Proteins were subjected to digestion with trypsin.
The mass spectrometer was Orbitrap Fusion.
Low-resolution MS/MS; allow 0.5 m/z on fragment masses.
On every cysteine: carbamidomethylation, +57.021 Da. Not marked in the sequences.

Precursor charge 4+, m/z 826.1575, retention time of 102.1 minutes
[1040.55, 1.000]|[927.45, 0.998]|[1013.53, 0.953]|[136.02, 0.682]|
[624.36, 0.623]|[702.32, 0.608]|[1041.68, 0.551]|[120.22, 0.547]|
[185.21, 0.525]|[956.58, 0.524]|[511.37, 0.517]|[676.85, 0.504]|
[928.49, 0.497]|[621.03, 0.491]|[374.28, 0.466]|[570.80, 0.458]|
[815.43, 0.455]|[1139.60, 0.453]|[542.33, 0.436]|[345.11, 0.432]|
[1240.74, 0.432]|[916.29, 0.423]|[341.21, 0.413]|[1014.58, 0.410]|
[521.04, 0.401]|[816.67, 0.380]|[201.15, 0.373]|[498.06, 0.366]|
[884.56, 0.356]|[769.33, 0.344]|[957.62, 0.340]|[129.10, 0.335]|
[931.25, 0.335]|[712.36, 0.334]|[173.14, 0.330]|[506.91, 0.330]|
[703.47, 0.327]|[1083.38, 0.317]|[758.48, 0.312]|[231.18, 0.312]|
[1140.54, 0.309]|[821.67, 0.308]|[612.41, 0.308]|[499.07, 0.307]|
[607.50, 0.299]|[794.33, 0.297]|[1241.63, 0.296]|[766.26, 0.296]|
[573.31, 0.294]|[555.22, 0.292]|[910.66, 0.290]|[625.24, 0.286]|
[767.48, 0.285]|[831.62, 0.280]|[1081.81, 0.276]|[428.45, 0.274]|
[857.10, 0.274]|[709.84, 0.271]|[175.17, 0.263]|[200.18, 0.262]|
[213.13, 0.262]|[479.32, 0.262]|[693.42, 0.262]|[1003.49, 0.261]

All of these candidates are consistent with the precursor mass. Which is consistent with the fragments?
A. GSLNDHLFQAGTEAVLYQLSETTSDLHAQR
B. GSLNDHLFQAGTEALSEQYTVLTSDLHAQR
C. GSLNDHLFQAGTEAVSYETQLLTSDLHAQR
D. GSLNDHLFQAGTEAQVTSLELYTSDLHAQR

Answer: B

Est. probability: 0.99
Fragment annotation: {"imm F": 120.22, "imm Y": 136.02, "y1": 175.17, "y3": 374.28, "b9++": 506.91, "y4": 511.37, "b10++": 542.33, "b11++ or y10++": 570.80, "y11++ or y16+++": 621.03, "y5": 624.36, "y5 iso1": 625.24, "b8": 884.56, "y8": 927.45, "y8 iso1": 928.49, "y16++": 931.25, "y9": 1040.55, "y9 iso1": 1041.68, "y19++": 1081.81, "y10": 1139.60, "y11": 1240.74}